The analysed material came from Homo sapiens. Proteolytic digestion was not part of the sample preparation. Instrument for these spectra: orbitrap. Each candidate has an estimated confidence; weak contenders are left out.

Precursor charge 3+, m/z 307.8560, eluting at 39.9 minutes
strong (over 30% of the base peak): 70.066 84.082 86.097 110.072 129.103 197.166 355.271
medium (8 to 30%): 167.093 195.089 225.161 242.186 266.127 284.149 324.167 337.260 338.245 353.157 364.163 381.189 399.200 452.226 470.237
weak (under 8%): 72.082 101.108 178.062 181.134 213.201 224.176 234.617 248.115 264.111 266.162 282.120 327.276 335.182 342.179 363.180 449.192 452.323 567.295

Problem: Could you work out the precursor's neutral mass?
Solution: Taking the proton mass 1.00728 off the m/z and then multiplying by 3 gives 920.546 Da.

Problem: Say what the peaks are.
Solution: [(342.179, "y3"), (399.200, "y4"), (470.237, "y5"), (567.295, "y6"), (284.149, "y6 2+"), (242.186, "b2"), (355.271, "b3"), (452.323, "b4"), (324.167, "y3-H2O"), (381.189, "y4-H2O"), (452.226, "y5-H2O"), (224.176, "b2-H2O"), (225.161, "b2-NH3"), (337.260, "b3-H2O"), (338.245, "b3-NH3"), (101.108, "a1"), (327.276, "a3"), (167.093, "int GH-CO"), (195.089, "int GH"), (264.111, "int GHS-H2O"), (266.127, "int AGH"), (282.120, "int GHS"), (353.157, "int AGHS"), (363.180, "int PAGH"), (70.066, "imm P"), (72.082, "imm V"), (84.082, "imm K-NH3"), (86.097, "imm L/I"), (110.072, "imm H")]

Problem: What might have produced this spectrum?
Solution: {"KLLPAGHSV": 0.99}